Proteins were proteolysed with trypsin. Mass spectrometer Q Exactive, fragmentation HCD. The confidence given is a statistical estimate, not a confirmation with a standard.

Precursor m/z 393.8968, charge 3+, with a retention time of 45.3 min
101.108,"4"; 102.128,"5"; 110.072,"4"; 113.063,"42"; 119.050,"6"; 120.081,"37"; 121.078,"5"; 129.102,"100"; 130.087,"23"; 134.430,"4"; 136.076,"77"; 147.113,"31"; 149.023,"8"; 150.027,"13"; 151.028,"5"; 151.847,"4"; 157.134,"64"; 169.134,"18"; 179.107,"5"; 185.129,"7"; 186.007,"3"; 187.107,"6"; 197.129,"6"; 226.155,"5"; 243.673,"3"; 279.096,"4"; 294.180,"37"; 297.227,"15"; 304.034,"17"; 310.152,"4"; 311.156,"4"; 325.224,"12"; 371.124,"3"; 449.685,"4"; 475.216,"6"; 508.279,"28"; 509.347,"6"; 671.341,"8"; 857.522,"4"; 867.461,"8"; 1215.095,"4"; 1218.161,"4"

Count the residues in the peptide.
Residue count: 10.

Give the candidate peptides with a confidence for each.
AIKPVYDVFK
Reliability: confident

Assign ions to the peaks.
{"immonium K": 101.11, "immonium F": 120.08, "y1-H2O": 129.10, "y1-NH3": 130.09, "immonium Y": 136.08, "y1": 147.11, "a2": 157.13, "b2": 185.13, "y3²⁺": 197.13, "int KP": 226.16, "int YD": 279.10, "y2": 294.18, "int KPV": 325.22, "int PVYD": 475.22, "y4": 508.28, "b5": 509.35, "y5": 671.34, "y7": 867.46}

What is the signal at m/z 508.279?
m/z 508.279 represents y4, namely the last 4 residues (DVFK), charge 1+.

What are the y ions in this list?
y1, y2, y3, y4, y5 and y7.